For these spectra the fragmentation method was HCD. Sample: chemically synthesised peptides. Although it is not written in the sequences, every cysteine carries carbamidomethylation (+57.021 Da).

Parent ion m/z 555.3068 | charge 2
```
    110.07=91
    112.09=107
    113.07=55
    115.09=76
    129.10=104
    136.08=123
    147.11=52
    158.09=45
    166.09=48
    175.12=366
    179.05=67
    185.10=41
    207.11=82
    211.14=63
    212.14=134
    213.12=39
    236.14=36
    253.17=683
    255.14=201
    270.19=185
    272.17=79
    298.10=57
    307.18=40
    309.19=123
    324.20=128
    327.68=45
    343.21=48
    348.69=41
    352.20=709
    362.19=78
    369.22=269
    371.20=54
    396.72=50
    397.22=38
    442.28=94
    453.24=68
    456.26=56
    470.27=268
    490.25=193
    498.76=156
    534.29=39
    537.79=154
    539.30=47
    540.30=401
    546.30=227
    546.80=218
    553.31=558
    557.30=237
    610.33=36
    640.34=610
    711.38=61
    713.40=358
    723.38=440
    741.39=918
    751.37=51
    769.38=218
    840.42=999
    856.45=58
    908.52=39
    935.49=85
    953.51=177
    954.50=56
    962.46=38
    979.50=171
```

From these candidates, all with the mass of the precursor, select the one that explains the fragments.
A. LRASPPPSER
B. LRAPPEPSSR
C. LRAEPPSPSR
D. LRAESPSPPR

D
Matched b and y fragment ions: 6 for A, 6 for B, 8 for C and 16 for D.

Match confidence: 99%
Annotated peaks: 112.09 = Imm-R-NH3 | 158.09 = y1-NH3 | 175.12 = y1 | 253.17 = b2-NH3 | 255.14 = y2-NH3 | 270.19 = b2 | 272.17 = y2 | 324.20 = b3-NH3 | 327.68 = b6(2+) | 352.20 = y3-NH3 | 362.19 = b7-H2O(2+) | 369.22 = y3 | 371.20 = b7(2+) | 442.28 = a4 | 453.24 = b4-NH3 | 456.26 = y4 | 470.27 = b4 | 490.25 = y9-NH3(2+) | 498.76 = y9(2+) | 539.30 = b5-H2O | 546.30 = precursor-H2O(2+) | 546.80 = precursor-NH3(2+) | 553.31 = y5 | 557.30 = b5 | 640.34 = y6 | 713.40 = a7 | 723.38 = b7-H2O | 741.39 = b7 | 751.37 = y7-H2O | 769.38 = y7 | 840.42 = y8 | 935.49 = b9 | 979.50 = y9-NH3